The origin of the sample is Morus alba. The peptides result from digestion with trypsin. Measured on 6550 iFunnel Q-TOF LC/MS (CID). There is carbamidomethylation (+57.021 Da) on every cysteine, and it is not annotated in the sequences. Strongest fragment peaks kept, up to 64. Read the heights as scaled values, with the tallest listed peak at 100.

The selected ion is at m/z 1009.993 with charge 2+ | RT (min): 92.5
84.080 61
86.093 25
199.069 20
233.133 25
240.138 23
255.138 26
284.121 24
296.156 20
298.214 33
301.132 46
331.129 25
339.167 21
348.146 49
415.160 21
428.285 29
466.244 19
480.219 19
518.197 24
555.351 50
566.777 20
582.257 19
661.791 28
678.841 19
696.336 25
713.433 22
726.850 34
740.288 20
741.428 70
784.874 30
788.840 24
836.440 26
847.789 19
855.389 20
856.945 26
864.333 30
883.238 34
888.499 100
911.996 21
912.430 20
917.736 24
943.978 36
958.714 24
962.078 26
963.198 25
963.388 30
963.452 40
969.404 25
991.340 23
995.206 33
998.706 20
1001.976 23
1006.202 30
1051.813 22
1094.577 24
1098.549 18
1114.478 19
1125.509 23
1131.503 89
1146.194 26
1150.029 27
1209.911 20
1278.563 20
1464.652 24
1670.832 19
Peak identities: b7 = 888.499, y10 = 1131.503, b6 = 741.428, imm(K-NH3) = 84.080, b5 = 555.351, y3 = 348.146, b16^2+ = 943.978, int. IAL = 298.214, b14^2+ = 836.440, y3-NH3 = 331.129, y12 = 1464.652, b2-H2O = 240.138, a6 = 713.433, y11 = 1278.563, y10-NH3 = 1114.478
Candidates, best first:
1. KEIALWFPEGTVNWQSN - low, 50%
2. none of these - low, 50%